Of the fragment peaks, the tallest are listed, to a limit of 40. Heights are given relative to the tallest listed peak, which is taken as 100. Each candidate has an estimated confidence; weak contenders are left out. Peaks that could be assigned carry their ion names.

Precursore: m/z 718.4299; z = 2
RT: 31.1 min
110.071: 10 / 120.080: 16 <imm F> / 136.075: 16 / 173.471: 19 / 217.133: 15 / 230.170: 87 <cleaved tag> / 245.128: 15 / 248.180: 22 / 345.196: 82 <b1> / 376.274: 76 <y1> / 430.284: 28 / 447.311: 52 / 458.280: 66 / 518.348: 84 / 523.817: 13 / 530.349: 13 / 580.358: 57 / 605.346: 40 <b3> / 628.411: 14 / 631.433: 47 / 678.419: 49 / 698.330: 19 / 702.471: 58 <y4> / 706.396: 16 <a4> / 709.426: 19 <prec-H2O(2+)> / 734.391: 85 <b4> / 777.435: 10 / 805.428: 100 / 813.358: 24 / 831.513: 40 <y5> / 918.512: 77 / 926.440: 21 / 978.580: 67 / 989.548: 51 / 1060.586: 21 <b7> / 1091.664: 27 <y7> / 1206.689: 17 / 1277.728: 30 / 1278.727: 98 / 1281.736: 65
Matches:
- [TMT6plex]-DFLENIVK[TMT6plex]	60%
- [TMT6plex]-DLFENIVK[TMT6plex]	30%

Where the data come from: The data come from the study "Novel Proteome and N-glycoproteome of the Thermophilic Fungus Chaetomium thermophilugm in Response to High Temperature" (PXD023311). The sample was sourced from Thermochaetoides thermophila. Recorded for this sample: strain: CGMCC 3.17990; material: mycelium; medium: CCM medium; time: 3 days growth; temperature: 30, 50 and 55 °C mixed in one TMT set; fraction: 8. Digested with trypsin. Run on Q Exactive Plus, fragmented with HCD.